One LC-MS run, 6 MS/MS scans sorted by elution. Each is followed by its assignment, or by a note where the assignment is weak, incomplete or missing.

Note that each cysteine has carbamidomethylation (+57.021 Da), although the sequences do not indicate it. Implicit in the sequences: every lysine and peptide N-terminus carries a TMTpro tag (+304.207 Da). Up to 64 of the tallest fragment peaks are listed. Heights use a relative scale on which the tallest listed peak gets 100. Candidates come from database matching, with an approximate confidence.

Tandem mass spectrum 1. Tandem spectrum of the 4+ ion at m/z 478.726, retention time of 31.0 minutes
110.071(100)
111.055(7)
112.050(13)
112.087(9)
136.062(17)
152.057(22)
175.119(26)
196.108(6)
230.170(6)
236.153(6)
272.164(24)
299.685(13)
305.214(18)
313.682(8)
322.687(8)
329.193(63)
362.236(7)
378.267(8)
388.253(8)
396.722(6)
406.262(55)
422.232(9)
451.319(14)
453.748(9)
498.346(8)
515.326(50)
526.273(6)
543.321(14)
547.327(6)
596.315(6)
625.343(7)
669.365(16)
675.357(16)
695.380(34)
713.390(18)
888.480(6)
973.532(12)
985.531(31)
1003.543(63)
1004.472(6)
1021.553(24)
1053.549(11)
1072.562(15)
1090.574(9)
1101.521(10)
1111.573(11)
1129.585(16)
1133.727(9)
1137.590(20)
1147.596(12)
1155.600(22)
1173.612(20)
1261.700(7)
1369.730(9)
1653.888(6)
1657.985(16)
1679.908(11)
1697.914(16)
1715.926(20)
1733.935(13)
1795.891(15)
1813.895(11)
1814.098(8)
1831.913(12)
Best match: THTS[+79.9663]PPRAPSS[+79.9663]PGR (prob. 50%) or THT[+79.9663]SPPRAPSS[+79.9663]PGR (prob. 20%) or THTS[+79.9663]PPRAPS[+79.9663]SPGR (prob. 15%) or THT[+79.9663]SPPRAPS[+79.9663]SPGR (prob. 5%)
Source protein: Hepatic and glial cell adhesion molecule (Hepacam, A0A8I6B3X3) | Position in protein: 376-389 | Observed mass: 1910.875 Da
Explained peaks, assuming the first: 110.071 [imm H], 1003.543 [y10-H3PO4], 329.193 [y3], 406.262 [b1], 515.326 [a2], 175.119 [y1], 272.164 [b2^2+], 713.390 [b4-H3PO4], 305.214 [cleaved tag], 543.321 [b2], 1101.521 [y10], 112.087 [imm R-NH3], 453.748 [y9-H3PO4^2+], 322.687 [b3^2+], 313.682 [b3-H2O^2+], 378.267 [a1], 1004.472 [y9]

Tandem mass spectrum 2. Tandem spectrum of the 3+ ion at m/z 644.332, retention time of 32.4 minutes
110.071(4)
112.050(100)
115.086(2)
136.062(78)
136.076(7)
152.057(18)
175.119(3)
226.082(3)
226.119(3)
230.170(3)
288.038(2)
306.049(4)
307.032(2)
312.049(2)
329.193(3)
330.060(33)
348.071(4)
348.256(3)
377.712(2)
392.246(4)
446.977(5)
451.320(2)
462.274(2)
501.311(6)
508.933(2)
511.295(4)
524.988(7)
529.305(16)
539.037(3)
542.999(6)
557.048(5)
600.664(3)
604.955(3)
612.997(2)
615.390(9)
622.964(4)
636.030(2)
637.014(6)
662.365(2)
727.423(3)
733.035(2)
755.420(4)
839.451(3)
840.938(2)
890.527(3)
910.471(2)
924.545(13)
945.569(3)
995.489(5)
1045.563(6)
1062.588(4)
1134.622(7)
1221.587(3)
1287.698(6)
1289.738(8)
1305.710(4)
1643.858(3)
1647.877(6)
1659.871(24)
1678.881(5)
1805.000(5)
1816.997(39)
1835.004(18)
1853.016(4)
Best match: SHPQSS[+79.9663]PVLERPGR (prob. 55%) or SHPQS[+79.9663]SPVLERPGR (prob. 35%)
Source protein: Nicotinamide-nucleotide adenylyltransferase (Nmnat1, A0A8I6ANE3) | Position in protein: 170-183 | Observed mass: 1929.974 Da
Explained peaks, assuming the first: 529.305 [b2], 501.311 [a2], 110.071 [imm H], 392.246 [b1], 511.295 [b2-H2O], 727.423 [y6], 329.193 [y3], 175.119 [y1], 910.471 [b6-H3PO4], 462.274 [y8^2+], 377.712 [b4^2+]

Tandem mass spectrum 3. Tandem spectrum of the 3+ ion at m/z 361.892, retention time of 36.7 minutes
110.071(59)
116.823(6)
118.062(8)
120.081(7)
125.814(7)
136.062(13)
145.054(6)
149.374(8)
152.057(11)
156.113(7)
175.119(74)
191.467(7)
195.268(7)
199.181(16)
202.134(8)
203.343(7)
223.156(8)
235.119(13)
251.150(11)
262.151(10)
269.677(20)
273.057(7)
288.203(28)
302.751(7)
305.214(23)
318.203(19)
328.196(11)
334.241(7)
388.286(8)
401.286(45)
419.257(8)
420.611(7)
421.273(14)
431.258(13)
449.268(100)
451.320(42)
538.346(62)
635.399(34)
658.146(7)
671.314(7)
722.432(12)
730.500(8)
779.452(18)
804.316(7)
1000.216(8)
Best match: GSPHLLR (prob. 99%)
Source protein: Transmembrane and coiled-coil domain family 2 (Tmcc2, D3ZE26) | Position in protein: 188-194 | Observed mass: 1082.654 Da
Explained peaks: 449.268 [b2], 175.119 [y1], 538.346 [y4], 110.071 [imm H], 401.286 [y3], 635.399 [y5], 288.203 [y2], 305.214 [cleaved tag], 269.677 [y4^2+], 318.203 [y5^2+], 421.273 [a2], 235.119 [int. PH], 431.258 [b2-H2O], 722.432 [y6], 251.150 [int. HL], 223.156 [int. HL-CO], 334.241 [a1]

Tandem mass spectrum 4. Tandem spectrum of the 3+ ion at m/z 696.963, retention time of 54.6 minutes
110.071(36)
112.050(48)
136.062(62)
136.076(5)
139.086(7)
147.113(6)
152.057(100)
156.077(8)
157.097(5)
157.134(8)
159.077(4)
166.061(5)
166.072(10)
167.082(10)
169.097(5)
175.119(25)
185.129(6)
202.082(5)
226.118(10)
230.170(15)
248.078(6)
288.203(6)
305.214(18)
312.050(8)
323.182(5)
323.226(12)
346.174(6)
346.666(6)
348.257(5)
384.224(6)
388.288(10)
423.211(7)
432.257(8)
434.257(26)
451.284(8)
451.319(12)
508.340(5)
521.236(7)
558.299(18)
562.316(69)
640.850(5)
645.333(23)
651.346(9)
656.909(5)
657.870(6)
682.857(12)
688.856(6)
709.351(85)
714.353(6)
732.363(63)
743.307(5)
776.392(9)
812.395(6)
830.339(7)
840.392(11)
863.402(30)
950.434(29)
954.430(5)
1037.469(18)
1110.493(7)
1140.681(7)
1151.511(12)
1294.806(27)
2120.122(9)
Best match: EQM[+15.9949]MNSSMSSGS[+79.9663]GSLR (prob. 90%)
Source protein: Disks large homolog 3 (Dlg3, Q62936) | Position in protein: 500-515 | Observed mass: 2087.867 Da
Explained peaks: 709.351 [b3], 562.316 [b2], 732.363 [y8-H3PO4], 863.402 [y9-H3PO4], 950.434 [y10-H3PO4], 434.257 [b1], 175.119 [y1], 645.333 [y7-H3PO4], 558.299 [y6-H3PO4], 1037.469 [y11-H3PO4], 305.214 [cleaved tag], 1151.511 [y12-H3PO4], 840.392 [b4], 776.392 [b4-CH4SO], 432.257 [y4], 830.339 [y8], 1110.493 [b7-H2O], 812.395 [a4], 288.203 [y2], 202.082 [int. NS], 954.430 [b5], 743.307 [y7]

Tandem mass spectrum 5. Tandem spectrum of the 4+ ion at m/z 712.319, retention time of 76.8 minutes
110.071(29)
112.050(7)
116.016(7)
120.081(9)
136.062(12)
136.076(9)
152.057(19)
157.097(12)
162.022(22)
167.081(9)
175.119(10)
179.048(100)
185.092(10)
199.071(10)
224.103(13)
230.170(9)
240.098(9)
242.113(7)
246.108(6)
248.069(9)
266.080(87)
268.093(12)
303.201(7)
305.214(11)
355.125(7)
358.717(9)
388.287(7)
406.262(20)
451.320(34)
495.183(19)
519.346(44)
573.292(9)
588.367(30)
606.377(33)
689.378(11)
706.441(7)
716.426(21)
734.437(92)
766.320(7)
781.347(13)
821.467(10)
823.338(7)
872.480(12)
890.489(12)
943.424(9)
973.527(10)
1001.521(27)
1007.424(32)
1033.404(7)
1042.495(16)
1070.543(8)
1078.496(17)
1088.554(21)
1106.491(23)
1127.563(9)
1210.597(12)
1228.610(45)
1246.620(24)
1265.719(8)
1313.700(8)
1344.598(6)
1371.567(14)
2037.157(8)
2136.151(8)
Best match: TLSQSS[+79.9663]ESGTLPSGPPGHTM[+15.9949]EVSC (prob. 65%) or TLSQSSES[+79.9663]GTLPSGPPGHTM[+15.9949]EVSC (prob. 20%) or something else (prob. 15%)
Source protein: Protein NDRG2 (Ndrg2, Q8VBU2) | Position in protein: 348-371 | Observed mass: 2845.247 Da
Explained peaks, assuming the first: 179.048 [y1], 734.437 [b4], 266.080 [y2], 519.346 [b2], 606.377 [b3], 588.367 [b3-H2O], 110.071 [imm H], 716.426 [b4-H2O], 406.262 [b1], 1371.567 [y13], 224.103 [int. PSG-H2O], 890.489 [b6-H3PO4], 157.097 [int. PS-CO], 305.214 [cleaved tag], 185.092 [int. PS], 821.467 [b5], 248.069 [y2-H2O], 167.081 [int. PS-H2O], 242.113 [int. PSG], 706.441 [a4], 1033.404 [y9], 246.108 [int. SGT], 1344.598 [b10-H2O]

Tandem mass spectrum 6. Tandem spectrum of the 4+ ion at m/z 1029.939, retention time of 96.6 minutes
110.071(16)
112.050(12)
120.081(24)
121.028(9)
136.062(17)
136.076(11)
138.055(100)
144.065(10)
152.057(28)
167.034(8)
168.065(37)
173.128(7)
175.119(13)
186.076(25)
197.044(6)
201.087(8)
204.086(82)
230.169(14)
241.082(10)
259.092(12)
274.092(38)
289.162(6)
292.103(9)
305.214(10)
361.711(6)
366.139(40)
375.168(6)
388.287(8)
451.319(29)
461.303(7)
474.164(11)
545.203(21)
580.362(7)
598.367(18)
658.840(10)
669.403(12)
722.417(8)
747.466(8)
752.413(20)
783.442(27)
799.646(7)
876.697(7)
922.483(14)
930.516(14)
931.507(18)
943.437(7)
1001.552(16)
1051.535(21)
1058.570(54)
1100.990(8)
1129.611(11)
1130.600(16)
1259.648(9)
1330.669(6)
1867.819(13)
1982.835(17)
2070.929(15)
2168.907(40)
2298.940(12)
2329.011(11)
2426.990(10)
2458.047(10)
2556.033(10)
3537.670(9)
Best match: GVNFAEEPM[+15.9949]RS[+79.9663]DS[+79.9663]ENGEEEEAAEAGAFNAPVINR (prob. 90%)
Source protein: cAMP-dependent protein kinase type II-beta regulatory subunit (Prkar2b, P12369) | Position in protein: 73-106 | Observed mass: 4115.727 Da
Explained peaks: 1058.570 [y10], 783.442 [y7], 120.081 [imm F], 1051.535 [b7], 598.367 [y5], 1001.552 [y9], 2070.929 [y20-NH3], 930.516 [y8], 175.119 [y1], 669.403 [y6], 1129.611 [y11], 305.214 [cleaved tag], 722.417 [b4], 461.303 [b2], 289.162 [y2]

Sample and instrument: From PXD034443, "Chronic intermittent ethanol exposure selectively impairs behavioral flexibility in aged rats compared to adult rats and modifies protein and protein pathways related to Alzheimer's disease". The biological source of the sample is Rattus norvegicus. Sample details: material: hippocampus; time: young adult (8 weeks old at start); extract: phosphopeptide enrichment; tmt mix: ethanol gavage and water gavage rats; fraction: 10. The proteins were cleaved with trypsin. Source instrument: Q Exactive HF.